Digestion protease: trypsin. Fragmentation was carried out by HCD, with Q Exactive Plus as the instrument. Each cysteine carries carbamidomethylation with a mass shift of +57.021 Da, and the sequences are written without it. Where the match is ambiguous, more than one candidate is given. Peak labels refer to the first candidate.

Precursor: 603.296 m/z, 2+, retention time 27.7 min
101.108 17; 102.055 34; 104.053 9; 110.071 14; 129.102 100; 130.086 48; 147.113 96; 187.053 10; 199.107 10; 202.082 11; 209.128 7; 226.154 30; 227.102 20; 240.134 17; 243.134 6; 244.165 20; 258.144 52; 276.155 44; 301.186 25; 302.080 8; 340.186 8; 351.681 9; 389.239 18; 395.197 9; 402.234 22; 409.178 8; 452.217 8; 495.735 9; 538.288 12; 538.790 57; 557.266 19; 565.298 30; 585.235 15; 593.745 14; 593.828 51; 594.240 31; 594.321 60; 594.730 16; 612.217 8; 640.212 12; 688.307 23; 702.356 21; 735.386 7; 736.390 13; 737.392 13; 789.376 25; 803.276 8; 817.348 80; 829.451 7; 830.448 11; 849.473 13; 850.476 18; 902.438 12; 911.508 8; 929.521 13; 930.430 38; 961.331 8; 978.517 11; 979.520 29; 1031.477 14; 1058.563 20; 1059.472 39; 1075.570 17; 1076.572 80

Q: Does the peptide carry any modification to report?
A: Modifications to report: none.

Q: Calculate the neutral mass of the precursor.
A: 1204.577 Da, found by subtracting 1.00728 from the m/z and multiplying the difference by 2.

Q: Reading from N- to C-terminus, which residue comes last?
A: K, that is, lysine.

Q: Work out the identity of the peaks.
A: 101.108 Imm-K, 102.055 Imm-E, 104.053 Imm-M, 129.102 y1-H2O, 130.086 y1-NH3, 147.113 y1, 258.144 y2-H2O, 276.155 y2, 351.681 y6-H2O(2+), 389.239 y3, 409.178 b7(2+), 557.266 b5, 688.307 b6, 817.348 b7, 902.438 a8, 930.430 b8, 1031.477 y9-H2O, 1059.472 b9

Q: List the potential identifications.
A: REEAAMELEK
Assignment confidence: 99%

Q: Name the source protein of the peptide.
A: EF-hand domain-containing protein (AXG93_4201s1330, A0A176WD80), residues 1135 to 1144; it is shared, with other genes numbering 1.

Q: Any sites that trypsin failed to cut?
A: Total missed: 1 (after R1).